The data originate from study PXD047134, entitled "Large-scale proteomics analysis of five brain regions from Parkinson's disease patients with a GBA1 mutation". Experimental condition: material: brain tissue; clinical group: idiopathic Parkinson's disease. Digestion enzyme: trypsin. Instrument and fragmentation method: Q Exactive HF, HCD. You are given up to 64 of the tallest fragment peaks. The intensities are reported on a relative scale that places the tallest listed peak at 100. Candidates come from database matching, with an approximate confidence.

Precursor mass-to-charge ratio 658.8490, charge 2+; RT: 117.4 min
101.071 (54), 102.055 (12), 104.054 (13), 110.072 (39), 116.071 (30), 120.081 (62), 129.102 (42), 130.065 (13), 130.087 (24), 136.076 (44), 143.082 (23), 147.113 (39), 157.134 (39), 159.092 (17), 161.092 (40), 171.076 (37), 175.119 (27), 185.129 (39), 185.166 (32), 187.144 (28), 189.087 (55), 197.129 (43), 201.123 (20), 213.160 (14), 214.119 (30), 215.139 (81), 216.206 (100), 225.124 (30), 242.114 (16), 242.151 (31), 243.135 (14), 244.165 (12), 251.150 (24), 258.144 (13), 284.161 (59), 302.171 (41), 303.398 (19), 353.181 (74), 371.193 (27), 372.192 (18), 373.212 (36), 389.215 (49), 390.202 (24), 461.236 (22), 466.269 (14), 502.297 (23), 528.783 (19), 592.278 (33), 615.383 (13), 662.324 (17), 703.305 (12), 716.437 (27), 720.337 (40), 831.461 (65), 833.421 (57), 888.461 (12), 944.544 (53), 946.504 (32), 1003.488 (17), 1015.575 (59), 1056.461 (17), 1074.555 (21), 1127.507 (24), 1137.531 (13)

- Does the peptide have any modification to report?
  No modification to report.

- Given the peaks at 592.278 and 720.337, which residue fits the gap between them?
  Observed difference: 128.059. Matching residue: glutamine (Q). Residue mass: 128.059.

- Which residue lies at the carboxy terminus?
  Residue: lysine (K).

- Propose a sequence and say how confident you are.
  EIQLLQMANEK [0.99]

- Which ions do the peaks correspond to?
  147.113 → y1
390.202 → y3
461.236 → y4
592.278 → y5
720.337 → y6
833.421 → y7
946.504 → y8
1074.555 → y9
243.135 → b2
371.193 → b3
129.102 → y1-H2O
130.087 → y1-NH3
258.144 → y2-H2O
372.192 → y3-H2O
703.305 → y6-NH3
528.783 → y9-H2O²⁺
225.124 → b2-H2O
353.181 → b3-H2O
466.269 → b4-H2O
102.055 → a1
215.139 → a2
101.071 → imm. Q
104.054 → imm. M
Probable co-eluting peptide: TSIAIDTIINQK [z=2] - b2 189.087, b3 302.171, b4 373.212, y3 389.215, y4 502.297, y5 615.383, y6 716.437, y7 831.461, y8 944.544, y9 1015.575